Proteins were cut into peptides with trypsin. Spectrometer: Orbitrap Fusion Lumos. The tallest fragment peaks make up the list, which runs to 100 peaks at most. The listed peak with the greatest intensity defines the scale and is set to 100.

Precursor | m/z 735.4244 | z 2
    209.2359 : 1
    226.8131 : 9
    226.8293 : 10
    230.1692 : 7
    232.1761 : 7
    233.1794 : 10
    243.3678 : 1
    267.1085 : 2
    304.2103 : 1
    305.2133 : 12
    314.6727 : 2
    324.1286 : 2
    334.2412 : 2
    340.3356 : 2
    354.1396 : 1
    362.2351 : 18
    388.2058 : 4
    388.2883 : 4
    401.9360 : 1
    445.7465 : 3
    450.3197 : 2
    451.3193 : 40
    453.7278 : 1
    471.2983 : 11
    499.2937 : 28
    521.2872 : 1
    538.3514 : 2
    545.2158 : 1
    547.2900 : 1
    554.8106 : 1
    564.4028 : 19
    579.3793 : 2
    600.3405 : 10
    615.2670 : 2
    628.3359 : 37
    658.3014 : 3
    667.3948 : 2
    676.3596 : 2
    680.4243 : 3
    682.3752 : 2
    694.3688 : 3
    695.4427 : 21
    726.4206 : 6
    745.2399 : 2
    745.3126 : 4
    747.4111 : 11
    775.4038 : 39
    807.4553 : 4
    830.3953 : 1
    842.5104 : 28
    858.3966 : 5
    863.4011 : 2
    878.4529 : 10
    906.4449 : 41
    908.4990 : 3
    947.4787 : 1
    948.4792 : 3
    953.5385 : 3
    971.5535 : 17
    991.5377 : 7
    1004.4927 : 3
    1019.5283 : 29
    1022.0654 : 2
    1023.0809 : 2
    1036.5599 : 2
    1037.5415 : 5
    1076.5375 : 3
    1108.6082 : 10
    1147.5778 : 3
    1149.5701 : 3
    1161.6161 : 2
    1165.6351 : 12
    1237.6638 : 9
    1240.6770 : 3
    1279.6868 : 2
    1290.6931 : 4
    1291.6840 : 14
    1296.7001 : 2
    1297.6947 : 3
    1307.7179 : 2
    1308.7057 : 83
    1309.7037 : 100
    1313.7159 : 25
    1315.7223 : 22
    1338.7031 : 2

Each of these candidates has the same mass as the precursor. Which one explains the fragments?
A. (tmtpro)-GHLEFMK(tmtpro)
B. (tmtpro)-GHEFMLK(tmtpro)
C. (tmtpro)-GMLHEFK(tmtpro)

B
b and y ion matches: 7 for A, 15 for B and 5 for C.

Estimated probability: 99%
Matched peaks: 267.11 = HE internal, 305.21 = whole tag, 334.24 = a1, 362.24 = b1, 388.21 = b4++, 451.32 = y1, 453.73 = b5++, 471.30 = a2, 499.29 = b2, 545.22 = HEFM internal, 554.81 = y6++, 564.40 = y2, 600.34 = a3, 628.34 = b3, 695.44 = y3, 726.42 = precursor-H2O++, 747.41 = a4, 775.40 = b4, 842.51 = y4, 878.45 = a5, 906.44 = b5, 953.54 = y5-H2O, 971.55 = y5, 991.54 = a6, 1019.53 = b6, 1108.61 = y6